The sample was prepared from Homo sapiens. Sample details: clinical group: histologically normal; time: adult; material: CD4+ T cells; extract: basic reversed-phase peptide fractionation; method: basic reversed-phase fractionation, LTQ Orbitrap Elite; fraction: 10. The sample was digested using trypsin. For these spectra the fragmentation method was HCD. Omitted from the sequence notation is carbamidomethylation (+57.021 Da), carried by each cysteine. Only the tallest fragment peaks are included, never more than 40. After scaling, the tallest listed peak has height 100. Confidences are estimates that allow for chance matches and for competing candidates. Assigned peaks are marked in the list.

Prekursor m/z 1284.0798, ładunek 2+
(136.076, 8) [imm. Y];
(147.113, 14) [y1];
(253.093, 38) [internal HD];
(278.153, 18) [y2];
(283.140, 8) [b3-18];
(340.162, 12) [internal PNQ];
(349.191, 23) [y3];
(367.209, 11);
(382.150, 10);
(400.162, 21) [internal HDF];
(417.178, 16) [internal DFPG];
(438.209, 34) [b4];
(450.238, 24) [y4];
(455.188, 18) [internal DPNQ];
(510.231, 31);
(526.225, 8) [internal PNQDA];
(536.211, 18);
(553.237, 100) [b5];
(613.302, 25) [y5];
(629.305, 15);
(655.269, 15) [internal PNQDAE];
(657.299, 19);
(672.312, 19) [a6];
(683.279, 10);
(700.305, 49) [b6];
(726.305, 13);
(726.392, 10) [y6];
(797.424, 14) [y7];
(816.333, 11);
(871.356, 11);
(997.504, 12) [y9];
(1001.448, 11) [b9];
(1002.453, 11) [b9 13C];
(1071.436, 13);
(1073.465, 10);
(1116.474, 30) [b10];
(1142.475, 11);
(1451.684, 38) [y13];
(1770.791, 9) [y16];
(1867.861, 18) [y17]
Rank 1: [Carbamyl]-GSIHDFPGFDPNQDAEALYTAMK
Estimated confidence: high
PTMs: carbamylation on the N-terminus; Elemental formula: C113H163N29O38S; Calculated monoisotopic mass: 2566.1435 Da; Error: +0.6 ppm; Source protein: Annexin A6 (ANXA6, P08133); Species: Homo sapiens; Precursor neutral mass: 2566.145 Da